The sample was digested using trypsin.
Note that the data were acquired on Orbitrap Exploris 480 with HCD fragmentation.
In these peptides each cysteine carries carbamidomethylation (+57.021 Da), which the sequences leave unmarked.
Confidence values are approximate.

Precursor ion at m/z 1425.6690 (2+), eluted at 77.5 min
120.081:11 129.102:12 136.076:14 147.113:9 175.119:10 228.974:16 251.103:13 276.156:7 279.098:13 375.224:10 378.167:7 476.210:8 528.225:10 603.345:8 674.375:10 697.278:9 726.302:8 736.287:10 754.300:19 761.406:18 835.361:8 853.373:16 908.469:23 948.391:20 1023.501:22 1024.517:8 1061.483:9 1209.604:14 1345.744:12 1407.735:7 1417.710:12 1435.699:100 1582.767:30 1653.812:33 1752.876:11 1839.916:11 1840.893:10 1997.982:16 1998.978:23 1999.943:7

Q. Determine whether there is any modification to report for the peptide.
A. Nope.

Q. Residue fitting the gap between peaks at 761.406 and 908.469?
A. Between the peaks lies a gap of 147.063, matching phenylalanine (F), for which the residue mass is 147.068.

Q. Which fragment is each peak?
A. 147.11 (y1+ +K), 276.16 (y2+ +E), 375.22 (y3+ +V), 674.38 (y6+ +ADI), 761.41 (y7+ +S), 908.47 (y8+ +F), 1023.50 (y9+ +D), 1209.60 (y11+ +SV), 1435.70 (y13+ +PE), 1582.77 (y14+ +F), 1653.81 (y15+ +A), 1752.88 (y16+ +V), 1839.92 (y17+ +S), 1997.98 (y19+ +GT), 279.10 (b2+ +DY), 378.17 (b3+ +V), 697.28 (b6+ +DGF), 754.30 (b7+ +G), 853.37 (b8+ +V), 129.10 (y1-H2O+), 736.29 (b7-H2O+), 835.36 (b8-H2O+), 251.10 (a2+), 120.08 (Imm-F), 136.08 (Imm-Y), 1998.98 (y19+ M+1)

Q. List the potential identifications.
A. DYVDGFGVGTSVAFPESVDFSADIVEK
How sure: 99%

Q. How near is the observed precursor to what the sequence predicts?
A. With a calculated m/z of 1425.6714, the error comes to -1.7 ppm.

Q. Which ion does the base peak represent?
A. m/z 1435.699 is labelled y13+, which refers to the last 13 residues (PESVDFSADIVEK), charge 1+.

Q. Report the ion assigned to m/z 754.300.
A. For m/z 754.300, the assignment is b7+: the first 7 residues (DYVDGFG), charge 1+.

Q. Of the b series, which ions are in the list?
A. b2, b3, b6, b7 and b8.